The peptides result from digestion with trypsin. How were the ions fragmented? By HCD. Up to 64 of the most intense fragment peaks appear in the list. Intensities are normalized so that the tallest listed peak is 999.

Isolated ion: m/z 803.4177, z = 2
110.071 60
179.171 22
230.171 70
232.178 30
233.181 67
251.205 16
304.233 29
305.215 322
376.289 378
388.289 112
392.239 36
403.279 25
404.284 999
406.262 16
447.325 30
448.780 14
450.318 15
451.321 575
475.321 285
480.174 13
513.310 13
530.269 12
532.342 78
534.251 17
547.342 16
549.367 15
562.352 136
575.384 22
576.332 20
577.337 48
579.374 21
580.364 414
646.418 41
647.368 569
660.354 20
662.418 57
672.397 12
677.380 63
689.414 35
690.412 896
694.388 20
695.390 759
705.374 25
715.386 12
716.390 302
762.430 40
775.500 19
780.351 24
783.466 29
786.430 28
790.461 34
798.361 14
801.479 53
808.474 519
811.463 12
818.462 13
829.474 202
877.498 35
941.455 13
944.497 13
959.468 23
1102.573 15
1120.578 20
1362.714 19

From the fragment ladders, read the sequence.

Taking the precursor at m/z 803.4177 with its charge of 2+, we get a neutral mass of 1604.821 Da.

The y ions, taken from the C-terminus, build up from water plus a proton (19.018):
y1 451.321: +432.303 = K(+304.21)
y2 580.364: +129.043 = E
y3 695.390: +115.026 = D
y4 808.474: +113.084 = L/I
y5 959.468: +150.994 = C(+47.98)
Delta (MH+ - last y): 646.36 = unidentified residues

b series, reading in from the N-terminus, initial value a proton (1.007):
b1 404.284: +403.277 = V with the terminal +304.21
b2 475.321: +71.037 = A
b3 532.342: +57.021 = G
b4 647.368: +115.026 = D
b5 798.361: +150.993 = C(+47.98)

The spectrum matches (tmtpro)-VAGDC(triox)LDEK(tmtpro), whose calculated mass is 1604.821 Da. Caveat: nothing in these steps tells L from I.

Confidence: probable
Ions assigned: y1 = 451.321; y2 = 580.364; y3 = 695.390; y4 = 808.474; y5 = 959.468; b1 = 404.284; b2 = 475.321; b3 = 532.342; b4 = 647.368; b5 = 798.361; y2-H2O = 562.352; y3-H2O = 677.380; y4-H2O = 790.461; y5-H2O = 941.455; b5-H2O = 780.351; a1 = 376.289; a2 = 447.325; tag ion = 305.215